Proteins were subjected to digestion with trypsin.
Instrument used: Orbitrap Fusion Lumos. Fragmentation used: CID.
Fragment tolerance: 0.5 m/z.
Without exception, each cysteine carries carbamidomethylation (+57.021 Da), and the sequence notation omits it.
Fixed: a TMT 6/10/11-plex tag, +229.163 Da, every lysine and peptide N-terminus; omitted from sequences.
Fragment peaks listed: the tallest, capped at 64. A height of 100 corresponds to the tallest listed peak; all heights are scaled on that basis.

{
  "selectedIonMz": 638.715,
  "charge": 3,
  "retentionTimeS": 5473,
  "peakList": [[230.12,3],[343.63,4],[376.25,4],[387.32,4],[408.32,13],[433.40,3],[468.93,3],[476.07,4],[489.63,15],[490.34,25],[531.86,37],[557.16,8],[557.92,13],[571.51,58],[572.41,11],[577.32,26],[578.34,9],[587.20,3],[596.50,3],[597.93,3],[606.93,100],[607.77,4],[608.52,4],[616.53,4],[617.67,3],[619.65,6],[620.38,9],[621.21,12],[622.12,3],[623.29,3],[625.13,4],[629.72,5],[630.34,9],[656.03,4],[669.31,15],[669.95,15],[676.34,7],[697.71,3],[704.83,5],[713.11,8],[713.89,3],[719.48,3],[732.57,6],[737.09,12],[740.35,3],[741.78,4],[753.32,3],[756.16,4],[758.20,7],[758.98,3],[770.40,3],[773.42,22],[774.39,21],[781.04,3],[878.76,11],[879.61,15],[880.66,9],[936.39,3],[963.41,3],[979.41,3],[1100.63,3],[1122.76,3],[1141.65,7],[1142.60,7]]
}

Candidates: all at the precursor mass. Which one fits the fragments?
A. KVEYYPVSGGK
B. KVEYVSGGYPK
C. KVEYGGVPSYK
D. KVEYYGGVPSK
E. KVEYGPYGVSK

Candidate A.

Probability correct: 0.99
Assignments: 376.25 -> y1, 387.32 -> y6++, 408.32 -> b3++, 433.40 -> y2, 468.93 -> y7++, 489.63 -> b4++, 490.34 -> y3, 571.51 -> b5++, 577.32 -> y4, 578.34 -> y4 isotope, 669.31 -> b7++ or b2-NH3, 676.34 -> y5, 713.11 -> b8++, 773.42 -> y6, 936.39 -> y7, 1141.65 -> b5